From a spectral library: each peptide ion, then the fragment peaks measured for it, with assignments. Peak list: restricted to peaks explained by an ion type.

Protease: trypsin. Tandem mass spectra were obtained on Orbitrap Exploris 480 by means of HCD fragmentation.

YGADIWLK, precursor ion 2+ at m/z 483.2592
(129.102 | 16) y1-18
(130.086 | 6) y1-17
(136.076 | 100) immonium Y
(147.113 | 12) y1
(159.092 | 13) immonium W
(193.097 | 7) a2
(221.092 | 13) b2
(260.196 | 9) y2
(446.274 | 8) y3
(559.356 | 5) y4
(674.388 | 6) y5
(745.421 | 12) y6
(802.443 | 40) y7
Chance of being right: 99%

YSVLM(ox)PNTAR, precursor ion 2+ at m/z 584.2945
(136.076 | 42) immonium Y
(175.119 | 11) y1
(223.107 | 13) a2
(233.092 | 12) b2-18
(246.155 | 5) y2
(251.102 | 24) b2
(261.126 | 8) int LM(ox)
(332.159 | 25) b3-18
(350.171 | 8) b3
(463.255 | 5) b4
(558.299 | 100) y5
(641.333 | 13) y6-64
(705.333 | 40) y6
(754.421 | 19) y7-64
(818.418 | 39) y7
(917.482 | 11) y8
(940.524 | 5) y9-64
(1004.516 | 10) y9
Chance of being right: 99%

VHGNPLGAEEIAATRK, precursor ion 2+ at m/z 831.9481
(110.071 | 9) immonium H
(209.138 | 9) a2
(212.102 | 6) int NP
(237.133 | 62) b2
(294.154 | 23) b3
(309.129 | 6) int HGN
(380.204 | 10) a4
(408.198 | 59) b4
(618.331 | 15) b6
(713.882 | 14) y14(2+)
(746.389 | 8) b8
(782.409 | 28) y15(2+)
(788.469 | 6) y7
(822.934 | 16) precursor-18(2+)
(917.493 | 10) y8
(988.540 | 10) y9
(1045.565 | 34) y10
(1158.647 | 9) y11
(1255.698 | 100) y12
(1369.732 | 21) y13
(1426.765 | 96) y14
Chance of being right: 99%